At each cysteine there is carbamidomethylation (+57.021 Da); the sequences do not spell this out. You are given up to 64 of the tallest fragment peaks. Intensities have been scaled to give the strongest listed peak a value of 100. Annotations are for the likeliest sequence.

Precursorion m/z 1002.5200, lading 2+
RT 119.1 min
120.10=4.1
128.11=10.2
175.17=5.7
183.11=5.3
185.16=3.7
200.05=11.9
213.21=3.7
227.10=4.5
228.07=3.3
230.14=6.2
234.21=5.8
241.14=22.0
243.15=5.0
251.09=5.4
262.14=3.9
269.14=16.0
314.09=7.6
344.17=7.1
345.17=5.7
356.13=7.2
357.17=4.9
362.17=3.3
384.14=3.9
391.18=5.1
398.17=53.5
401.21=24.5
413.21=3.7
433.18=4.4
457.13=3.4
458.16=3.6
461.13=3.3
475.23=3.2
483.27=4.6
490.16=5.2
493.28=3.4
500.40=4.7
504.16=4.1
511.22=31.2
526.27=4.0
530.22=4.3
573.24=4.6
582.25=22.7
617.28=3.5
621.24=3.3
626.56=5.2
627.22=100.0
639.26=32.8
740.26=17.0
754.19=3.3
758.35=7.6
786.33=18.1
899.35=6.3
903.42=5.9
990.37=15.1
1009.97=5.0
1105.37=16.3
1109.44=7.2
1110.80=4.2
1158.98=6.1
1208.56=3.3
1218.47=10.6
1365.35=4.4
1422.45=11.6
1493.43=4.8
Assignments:
imm(F) 120.10
a1 128.11
y1 175.17
a2 241.14
b2-H2O 251.09
b2 269.14
y3-NH3 384.14
b3 398.17
y3 401.21
a4 483.27
b4-H2O 493.28
b4 511.22
y4 530.22
b5 582.25
b6-H2O 621.24
y5 627.22
b6 639.26
y6 740.26
a7 758.35
b7 786.33
b8 899.35
y7 903.42
y8 990.37
y9 1105.37
y10 1218.47
y12 1422.45
Top hit: [+42.0106]-IIELAGFLDSYIPEPER
Match probability: 0.90
PTMs: acetylation on the N-terminus
Formula: C93H142N20O29
Precursor mass error: +0.1 ppm
Intensity explained: 71%
Cleavages seen: 14 of 16
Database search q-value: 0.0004
Order taken from the database: I1-I2, P15-E16

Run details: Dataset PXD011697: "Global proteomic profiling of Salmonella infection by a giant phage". Sample from Salmonella phage SPN3US. The peptides result from digestion with trypsin. Data acquired on Orbitrap Fusion Lumos. Fragment tolerance: 0.5 m/z.